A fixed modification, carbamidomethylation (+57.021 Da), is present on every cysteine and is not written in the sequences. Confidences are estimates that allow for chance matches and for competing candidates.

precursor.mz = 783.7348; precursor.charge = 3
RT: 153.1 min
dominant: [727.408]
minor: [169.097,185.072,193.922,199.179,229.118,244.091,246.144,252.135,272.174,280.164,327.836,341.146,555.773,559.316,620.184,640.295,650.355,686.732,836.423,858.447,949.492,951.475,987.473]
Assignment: IADPDQPVLWLDQMPAPSLSR
Certainty: 90%
Chemical formula: C105H165N27O32S | Intensity explained: 76% | Cleavages seen: 6 of 20 | Species: Mus musculus
Peaks accounted for:
559.316  y5
280.164  y5 2+
727.408  y7
858.447  y8
640.295  b6
836.423  b8
949.492  b9
169.097  int(PA)
229.118  int(LD)
244.091  int(DQ)
341.146  int(PDQ)

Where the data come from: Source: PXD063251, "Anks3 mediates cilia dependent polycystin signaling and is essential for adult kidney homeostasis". The origin of the sample is Mus musculus. Conditions of this sample: strain: Pkd1 flox/flox; Pax8rtTA; TetOCre; material: primary kidney cell culture; extract: anti-Anks3 immunoprecipitate, 75 kDa gel band. Protease used: trypsin. Mass spectrometer used: Q Exactive Plus.